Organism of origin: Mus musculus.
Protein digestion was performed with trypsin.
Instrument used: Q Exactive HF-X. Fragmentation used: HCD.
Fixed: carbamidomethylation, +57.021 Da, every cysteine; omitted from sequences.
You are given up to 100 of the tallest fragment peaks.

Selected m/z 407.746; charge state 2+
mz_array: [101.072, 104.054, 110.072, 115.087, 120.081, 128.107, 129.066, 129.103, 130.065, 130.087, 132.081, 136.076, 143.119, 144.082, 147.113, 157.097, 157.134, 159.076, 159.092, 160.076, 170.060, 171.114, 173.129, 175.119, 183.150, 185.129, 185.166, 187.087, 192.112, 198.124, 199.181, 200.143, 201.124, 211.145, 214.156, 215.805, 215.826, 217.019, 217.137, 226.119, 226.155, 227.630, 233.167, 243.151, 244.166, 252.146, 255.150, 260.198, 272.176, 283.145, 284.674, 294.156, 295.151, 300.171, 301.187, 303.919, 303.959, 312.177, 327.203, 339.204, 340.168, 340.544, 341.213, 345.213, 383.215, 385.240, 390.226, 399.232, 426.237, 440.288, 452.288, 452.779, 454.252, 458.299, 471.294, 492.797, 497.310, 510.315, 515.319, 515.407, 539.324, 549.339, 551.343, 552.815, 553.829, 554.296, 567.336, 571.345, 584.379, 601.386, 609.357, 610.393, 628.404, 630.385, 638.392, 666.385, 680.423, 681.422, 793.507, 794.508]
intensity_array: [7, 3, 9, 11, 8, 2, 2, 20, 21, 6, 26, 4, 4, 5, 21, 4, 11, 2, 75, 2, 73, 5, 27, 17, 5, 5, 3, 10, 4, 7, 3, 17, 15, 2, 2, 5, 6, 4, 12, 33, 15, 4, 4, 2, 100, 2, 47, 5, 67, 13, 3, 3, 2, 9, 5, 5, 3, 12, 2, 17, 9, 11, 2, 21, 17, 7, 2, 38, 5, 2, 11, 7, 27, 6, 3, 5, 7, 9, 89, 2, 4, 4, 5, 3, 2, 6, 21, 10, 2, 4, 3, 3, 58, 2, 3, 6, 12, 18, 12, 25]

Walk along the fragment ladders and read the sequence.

Precursor at m/z 407.746 and 2+, hence neutral mass 813.477 Da.

Beginning at water plus a proton (19.018), read the y ions from the C-terminus:
y1 147.113: +128.095 = K
y2 244.166: +97.053 = P
y3 345.213: +101.047 = T
y4 458.299: +113.086 = L/I
y5 515.319: +57.020 = G
y6 628.404: +113.085 = L/I
The whole peptide (MH+) lies 186.08 above the last y ion, matching W

Peptide: WLGITPK | calculated mass: 813.475 Da. Caveat: nothing in these steps tells L from I.

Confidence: 0.99
Explained peaks:
129.103 → y1-H2O
130.087 → y1-NH3
147.113 → y1
159.092 → Imm-W
226.155 → y2-H2O
244.166 → y2
272.176 → a2
300.171 → b2
327.203 → y3-H2O
345.213 → y3
399.232 → precursor-NH3++
440.288 → y4-H2O
458.299 → y4
497.310 → y5-H2O
515.319 → y5
610.393 → y6-H2O
628.404 → y6
Apparently also in the isolation window: ISPQLLLAAHR, charge 3, m/z 406.92; its peaks: y1 175.119, b2 201.124, y2 312.177, y3 383.215, b4 426.237, y4 454.252, b5 539.324, y5 567.336, y6 680.423, y7 793.507